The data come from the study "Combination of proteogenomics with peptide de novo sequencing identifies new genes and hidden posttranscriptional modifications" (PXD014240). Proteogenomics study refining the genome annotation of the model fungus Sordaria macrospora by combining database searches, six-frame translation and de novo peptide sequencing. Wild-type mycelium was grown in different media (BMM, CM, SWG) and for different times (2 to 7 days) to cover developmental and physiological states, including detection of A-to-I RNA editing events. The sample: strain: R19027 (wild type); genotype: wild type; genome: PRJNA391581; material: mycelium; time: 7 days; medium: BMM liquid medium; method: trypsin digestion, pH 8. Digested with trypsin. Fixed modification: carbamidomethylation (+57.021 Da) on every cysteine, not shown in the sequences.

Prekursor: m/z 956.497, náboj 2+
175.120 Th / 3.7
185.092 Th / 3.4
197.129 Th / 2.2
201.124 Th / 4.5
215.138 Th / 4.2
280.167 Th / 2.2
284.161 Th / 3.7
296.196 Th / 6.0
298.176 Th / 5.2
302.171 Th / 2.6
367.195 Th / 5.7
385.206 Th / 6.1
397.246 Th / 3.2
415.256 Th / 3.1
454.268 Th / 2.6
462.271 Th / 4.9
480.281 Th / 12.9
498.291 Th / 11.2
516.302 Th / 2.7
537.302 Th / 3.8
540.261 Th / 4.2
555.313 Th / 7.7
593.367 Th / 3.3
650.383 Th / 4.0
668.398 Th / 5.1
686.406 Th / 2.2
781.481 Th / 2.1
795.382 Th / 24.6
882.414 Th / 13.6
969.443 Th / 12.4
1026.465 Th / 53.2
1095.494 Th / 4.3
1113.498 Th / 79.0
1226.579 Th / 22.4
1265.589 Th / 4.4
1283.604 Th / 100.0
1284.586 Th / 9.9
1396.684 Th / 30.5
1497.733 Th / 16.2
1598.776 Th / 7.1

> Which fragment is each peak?
175.120: y(1), 540.261: y(4), 795.382: y(7), 882.414: y(8), 969.443: y(9), 1026.465: y(10), 1113.498: y(11), 1226.579: y(12), 1283.604: y(13), 1396.684: y(14), 1497.733: y(15), 1598.776: y(16), 201.124: b(2), 415.256: b(4), 516.302: b(5), 686.406: b(7), 1095.494: y(11)-H2O, 1265.589: y(13)-H2O, 296.196: b(3)-H2O, 397.246: b(4)-H2O, 498.291: b(5)-H2O, 668.398: b(7)-H2O, 781.481: b(8)-H2O, 185.092: internal SP, 197.129: internal IT-H2O, 215.138: internal IT, 284.161: internal SIT-H2O, 302.171: internal SIT

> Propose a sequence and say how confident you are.
1) LSITTLGLSGSSPSASFMR 99%

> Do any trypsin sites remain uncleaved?
Zero missed sites.

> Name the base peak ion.
The ion at m/z 1283.604 is y(13), corresponding to the last 13 residues (GLSGSSPSASFMR), charge 1+.